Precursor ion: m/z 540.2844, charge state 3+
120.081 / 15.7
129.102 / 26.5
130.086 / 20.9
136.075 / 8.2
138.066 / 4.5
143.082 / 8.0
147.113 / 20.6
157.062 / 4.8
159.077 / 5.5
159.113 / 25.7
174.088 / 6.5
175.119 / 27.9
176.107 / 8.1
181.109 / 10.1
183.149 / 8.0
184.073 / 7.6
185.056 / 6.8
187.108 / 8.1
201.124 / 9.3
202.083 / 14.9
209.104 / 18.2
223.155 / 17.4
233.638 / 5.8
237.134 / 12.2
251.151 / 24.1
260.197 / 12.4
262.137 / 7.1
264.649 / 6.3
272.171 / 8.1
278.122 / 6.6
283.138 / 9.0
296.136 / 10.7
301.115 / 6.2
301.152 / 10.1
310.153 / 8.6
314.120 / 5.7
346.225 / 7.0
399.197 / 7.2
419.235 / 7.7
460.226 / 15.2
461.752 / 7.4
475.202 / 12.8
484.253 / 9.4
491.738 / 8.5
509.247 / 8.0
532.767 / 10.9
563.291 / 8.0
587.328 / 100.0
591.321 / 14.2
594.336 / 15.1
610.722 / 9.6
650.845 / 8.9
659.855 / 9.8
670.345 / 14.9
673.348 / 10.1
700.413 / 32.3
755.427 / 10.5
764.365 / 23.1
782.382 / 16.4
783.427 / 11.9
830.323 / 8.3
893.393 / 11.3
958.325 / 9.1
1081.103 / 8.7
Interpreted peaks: 175.119 (y1 +R); 587.328 (y5); 700.413 (y6 +I); 419.235 (y7(2+) +H); 591.321 (y11(2+)); 659.855 (y12(2+) +H); 202.083 (b2 +NS); 301.152 (b3 +V); 509.247 (b5 +HA); 782.382 (b8 +TTA); 460.226 (b9(2+) +H); 650.845 (y12-H2O(2+)); 184.073 (b2-H2O); 185.056 (b2-NH3); 283.138 (b3-H2O); 764.365 (b8-H2O); 174.088 (a2); 310.153 (int. HAT)
Shortlist:
- NSVHATTAHIGQVQR: 0.99
Molecular formula: C67H111N25O22
Mass error: -1.3 ppm
Share of listed intensity explained: 39%
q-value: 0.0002

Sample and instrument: The peptides come from proteins digested with trypsin. The spectra were recorded with HCD fragmentation.